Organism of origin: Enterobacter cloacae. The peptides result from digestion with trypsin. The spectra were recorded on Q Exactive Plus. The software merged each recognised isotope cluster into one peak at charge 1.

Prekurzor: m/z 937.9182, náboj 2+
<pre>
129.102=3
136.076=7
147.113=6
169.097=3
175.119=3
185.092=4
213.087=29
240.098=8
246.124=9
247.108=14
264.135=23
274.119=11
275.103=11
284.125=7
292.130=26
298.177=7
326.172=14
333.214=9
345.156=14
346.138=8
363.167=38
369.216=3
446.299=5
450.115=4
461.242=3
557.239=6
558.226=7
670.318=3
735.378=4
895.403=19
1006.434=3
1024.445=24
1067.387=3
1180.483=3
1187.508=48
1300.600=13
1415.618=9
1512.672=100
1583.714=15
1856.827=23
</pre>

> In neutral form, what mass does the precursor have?
1873.822 Da, found by subtracting 1.00728 from the m/z and multiplying the difference by 2.

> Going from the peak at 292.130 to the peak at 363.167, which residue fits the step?
The match is alanine (A): gap 71.037, residue mass 71.037.

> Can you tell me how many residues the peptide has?
It contains 15 residues.

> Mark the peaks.
- y1 +K, 147.11
- y3 +SV, 333.21
- y4 +L, 446.30
- y6 +C(cam)E, 735.38
- y7 +C(cam), 895.40
- y8 +E, 1024.45
- y9 +Y, 1187.51
- y10 +I, 1300.60
- y11 +D, 1415.62
- y12 +P, 1512.67
- y13 +A, 1583.71
- b2 +QY, 292.13
- b3 +A, 363.17
- y1-H2O, 129.10
- y8-H2O, 1006.43
- b2-H2O, 274.12
- b2-NH3, 275.10
- b3-H2O, 345.16
- b3-NH3, 346.14
- b5-H2O, 557.24
- b5-NH3, 558.23
- b6-H2O, 670.32
- a2, 264.14
- internal AP, 169.10
- internal PD-CO, 185.09
- internal PD, 213.09
- internal APD, 284.13
- internal PDI, 326.17
- internal EC(cam)C(cam), 450.12
- imm(Y), 136.08

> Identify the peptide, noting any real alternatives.
QYAPDIYEC(cam)C(cam)ELSVK
Confidence: high, 99%

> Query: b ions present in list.
b2 and b3.